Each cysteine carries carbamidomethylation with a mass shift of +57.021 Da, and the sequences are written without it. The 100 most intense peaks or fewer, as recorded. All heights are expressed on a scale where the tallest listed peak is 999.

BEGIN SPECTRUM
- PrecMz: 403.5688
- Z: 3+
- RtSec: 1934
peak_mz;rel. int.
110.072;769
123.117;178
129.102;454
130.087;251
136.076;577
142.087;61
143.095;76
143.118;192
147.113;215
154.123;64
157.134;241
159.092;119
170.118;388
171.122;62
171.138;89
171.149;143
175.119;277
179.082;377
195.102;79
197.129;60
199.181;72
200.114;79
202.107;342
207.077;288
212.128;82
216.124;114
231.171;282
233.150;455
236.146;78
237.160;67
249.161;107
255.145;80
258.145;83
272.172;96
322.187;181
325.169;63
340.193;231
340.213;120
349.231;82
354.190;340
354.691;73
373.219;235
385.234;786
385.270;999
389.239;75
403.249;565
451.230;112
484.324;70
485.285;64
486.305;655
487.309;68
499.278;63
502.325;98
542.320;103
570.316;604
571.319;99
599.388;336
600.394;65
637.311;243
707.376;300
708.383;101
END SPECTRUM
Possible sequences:
1) (+43.01)-RLWAHLIEK	50%
Measured neutral mass: 1207.685 Da
Explained peaks: 110.072 (imm. H); 570.316 (b(4)); 129.102 (y(1)-H2O); 354.190 (b(5)++); 707.376 (b(5)); 130.087 (y(1)-NH3); 147.113 (y(1)); 322.187 (internal AHL); 159.092 (imm. W); 542.320 (a(4)); 708.383 (b(5) 13C); 571.319 (b(4) 13C); 502.325 (y(4)); 258.145 (y(2)-H2O); 200.114 (b(1)); 389.239 (y(3)); 354.691 (b(5)++ 13C); 499.278 (b(3))

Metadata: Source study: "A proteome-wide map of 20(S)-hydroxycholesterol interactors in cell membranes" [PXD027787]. Biological source: Mus musculus. The sample: strain: NIH3T3; material: cell lysate; extract: biotinylated 20(S)-hydroxycholesterol probe pulldown. The digestion used trypsin. Fragmented by HCD.